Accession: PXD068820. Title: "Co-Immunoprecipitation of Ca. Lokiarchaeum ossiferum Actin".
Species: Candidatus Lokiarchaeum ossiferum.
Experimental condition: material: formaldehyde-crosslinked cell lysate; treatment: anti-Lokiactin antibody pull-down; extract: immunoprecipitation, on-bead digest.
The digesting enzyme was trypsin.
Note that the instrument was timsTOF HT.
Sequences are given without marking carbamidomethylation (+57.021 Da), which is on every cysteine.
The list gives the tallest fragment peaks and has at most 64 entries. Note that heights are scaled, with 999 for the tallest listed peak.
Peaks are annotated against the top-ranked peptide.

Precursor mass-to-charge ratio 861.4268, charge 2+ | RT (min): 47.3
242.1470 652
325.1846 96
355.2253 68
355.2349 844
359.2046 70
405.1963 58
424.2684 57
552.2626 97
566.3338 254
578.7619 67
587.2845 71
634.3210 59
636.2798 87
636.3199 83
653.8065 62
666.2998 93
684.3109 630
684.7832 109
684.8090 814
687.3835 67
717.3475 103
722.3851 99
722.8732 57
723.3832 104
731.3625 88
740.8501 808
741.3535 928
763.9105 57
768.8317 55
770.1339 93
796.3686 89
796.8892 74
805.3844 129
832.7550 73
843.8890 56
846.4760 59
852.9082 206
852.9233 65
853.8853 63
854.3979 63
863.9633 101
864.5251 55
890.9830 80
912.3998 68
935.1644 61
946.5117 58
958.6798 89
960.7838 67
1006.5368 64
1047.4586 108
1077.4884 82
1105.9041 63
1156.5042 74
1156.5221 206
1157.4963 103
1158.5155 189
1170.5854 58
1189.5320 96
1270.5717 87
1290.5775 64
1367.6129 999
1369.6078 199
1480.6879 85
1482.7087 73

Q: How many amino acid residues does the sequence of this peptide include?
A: Its length is 14 residues.

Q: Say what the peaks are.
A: 405.1963 (y3+ +EEK); 552.2626 (y4+ +F); 666.2998 (y5+ +N); 1156.5221 (y9+); 578.7619 (y9++); 1270.5717 (y10+ +N); 1367.6129 (y11+ +P); 684.3109 (y11++); 1480.6879 (y12+ +L); 740.8501 (y12++); 242.1470 (b2+ +IQ); 355.2349 (b3+ +L); 566.3338 (b5+ +PN); 1170.5854 (b10+); 912.3998 (y7-H2O+); 796.3686 (y13-NH3++); 852.9082 (precursor-NH3++); 325.1846 (int. LPN); 684.8090 (y11++ isotope); 741.3535 (y12++ isotope)

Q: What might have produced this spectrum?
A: IQLPNPETYNFEEK, 0.99

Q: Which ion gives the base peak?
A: The peak at m/z 1367.6129 is y11+: the last 11 residues (PNPETYNFEEK), charge 1+.